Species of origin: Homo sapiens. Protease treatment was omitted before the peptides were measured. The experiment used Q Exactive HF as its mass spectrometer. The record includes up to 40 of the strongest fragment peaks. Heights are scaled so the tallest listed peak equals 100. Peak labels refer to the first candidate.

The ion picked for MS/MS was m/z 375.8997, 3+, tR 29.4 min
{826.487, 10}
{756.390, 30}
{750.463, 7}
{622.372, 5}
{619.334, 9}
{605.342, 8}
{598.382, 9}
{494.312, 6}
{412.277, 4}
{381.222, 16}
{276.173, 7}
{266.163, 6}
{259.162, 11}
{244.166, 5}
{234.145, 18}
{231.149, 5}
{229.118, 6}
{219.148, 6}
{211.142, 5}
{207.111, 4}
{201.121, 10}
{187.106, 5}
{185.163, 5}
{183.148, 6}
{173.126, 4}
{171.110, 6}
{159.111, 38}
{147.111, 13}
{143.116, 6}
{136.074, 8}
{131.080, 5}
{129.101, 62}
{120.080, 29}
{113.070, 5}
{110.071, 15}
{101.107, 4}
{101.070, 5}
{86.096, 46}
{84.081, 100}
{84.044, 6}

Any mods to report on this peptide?
No, none.

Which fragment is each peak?
147.111 y1 +K
412.277 y3 +HK
598.382 y5 +SV
826.487 y7 +DL
187.106 b2 +SV
129.101 y1-H2O
494.312 y4-NH3
159.111 a2
84.081 K-NH3 immonium
86.096 L/I immonium
101.107 K immonium
110.071 H immonium

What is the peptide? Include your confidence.
SVLDLSVHKK
Match probability: 0.99

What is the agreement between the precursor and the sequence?
The m/z calculates to 375.8924, so the error is +19.4 ppm.

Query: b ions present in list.
b2.

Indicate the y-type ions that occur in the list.
y1, y3, y5 and y7.

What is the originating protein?
PR domain zinc finger protein 2 (PRDM2, Q13029), residues 846 to 855.